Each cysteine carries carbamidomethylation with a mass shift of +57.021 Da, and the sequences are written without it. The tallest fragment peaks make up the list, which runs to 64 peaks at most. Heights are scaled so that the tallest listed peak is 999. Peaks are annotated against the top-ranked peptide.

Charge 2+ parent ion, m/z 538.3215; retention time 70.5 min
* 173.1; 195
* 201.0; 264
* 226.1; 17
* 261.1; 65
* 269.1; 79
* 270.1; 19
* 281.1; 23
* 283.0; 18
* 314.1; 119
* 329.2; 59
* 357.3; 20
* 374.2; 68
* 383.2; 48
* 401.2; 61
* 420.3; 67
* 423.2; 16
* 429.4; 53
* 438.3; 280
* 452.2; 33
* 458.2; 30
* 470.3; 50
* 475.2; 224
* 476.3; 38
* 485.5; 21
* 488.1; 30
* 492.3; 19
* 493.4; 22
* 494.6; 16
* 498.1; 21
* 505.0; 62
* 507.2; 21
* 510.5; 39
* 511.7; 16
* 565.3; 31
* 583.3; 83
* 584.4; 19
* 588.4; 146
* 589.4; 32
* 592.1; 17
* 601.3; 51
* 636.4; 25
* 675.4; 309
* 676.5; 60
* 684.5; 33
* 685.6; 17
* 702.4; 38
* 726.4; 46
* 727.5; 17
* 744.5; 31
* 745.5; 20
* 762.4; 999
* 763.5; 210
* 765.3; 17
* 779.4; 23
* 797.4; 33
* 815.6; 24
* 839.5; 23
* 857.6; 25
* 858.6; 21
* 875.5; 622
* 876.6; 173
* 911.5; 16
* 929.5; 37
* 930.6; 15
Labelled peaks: y(2) (261.1); y(3) (374.2); y(4) (475.2); y(5) (588.4); y(6) (675.4); y(7) (762.4); y(8) (875.5); y(8)++ (438.3); b(2) (201.0); b(3) (314.1); b(4) (401.2); b(6) (601.3); b(7) (702.4); b(9) (929.5); y(3)-NH3 (357.3); y(4)-NH3 (458.2); y(7)-H2O (744.5); y(8)-H2O (857.6); b(4)-H2O (383.2); b(5)-H2O (470.3); b(6)-H2O (583.3); b(8)-H2O (797.4); b(9)-H2O (911.5); a(2) (173.1); y(4) 13C (476.3); b(6)-H2O 13C (584.4); y(5) 13C (589.4); y(6) 13C (676.5); y(7) 13C (763.5); y(8) 13C (876.6); b(9) 13C (930.6)
Peptide candidates: {"SLISSITINK": "99%"}
Mods: none; Molecular formula: C47H86N12O16; Calculated mass: 1074.6285 Da; Intensity explained: 82%; Bonds covered: 8 of 9; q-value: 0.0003; From protein: DUF1410 domain-containing protein (mhp447, Q600K8); Species: Mesomycoplasma hyopneumoniae

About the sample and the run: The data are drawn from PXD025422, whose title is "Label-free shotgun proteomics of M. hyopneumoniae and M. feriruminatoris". The study's record names Mesomycoplasma hyopneumoniae 232 and Mycoplasma feriruminatoris. Sample details: strain: 232; material: cells; medium: Hayflick medium without glucose with 0.5% sodium pyruvate; time: 48 h growth. The protease here was trypsin. How were the spectra acquired? On LTQ Orbitrap Velos, using CID. Fragment masses are of low resolution, good to about 0.5 m/z.